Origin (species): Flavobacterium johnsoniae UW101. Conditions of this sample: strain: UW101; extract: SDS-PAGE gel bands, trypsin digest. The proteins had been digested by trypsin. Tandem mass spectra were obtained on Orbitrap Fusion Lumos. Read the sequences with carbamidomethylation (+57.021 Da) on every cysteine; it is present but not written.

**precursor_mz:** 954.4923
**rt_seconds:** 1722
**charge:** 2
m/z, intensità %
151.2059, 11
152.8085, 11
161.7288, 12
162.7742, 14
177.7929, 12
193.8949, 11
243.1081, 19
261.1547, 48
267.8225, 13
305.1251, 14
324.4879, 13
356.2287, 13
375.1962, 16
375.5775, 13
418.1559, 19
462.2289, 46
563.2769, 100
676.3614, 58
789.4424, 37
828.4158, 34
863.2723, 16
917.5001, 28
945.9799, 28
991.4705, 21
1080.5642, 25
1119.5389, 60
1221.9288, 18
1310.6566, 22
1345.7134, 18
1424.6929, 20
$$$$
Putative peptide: KINQNTEYQILTSNNK (confidence 0.99)
Mods: none
Chemical formula: C81H134N24O29
Monoisotopic mass: 1906.9749 Da
Explained intensity: 77%
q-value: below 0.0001
Protein: Glutamyl-tRNA synthetase (Fjoh_1005, A5FL88)
Matched peaks:
261.1547,y2
375.1962,y3
462.2289,y4
563.2769,y5
676.3614,y6
789.4424,y7
917.5001,y8
1080.5642,y9
1310.6566,y11
1424.6929,y12
356.2287,b3
828.4158,b7
991.4705,b8
1119.5389,b9
1345.7134,b11
945.9799,parent-NH3^2+
243.1081,int. NQ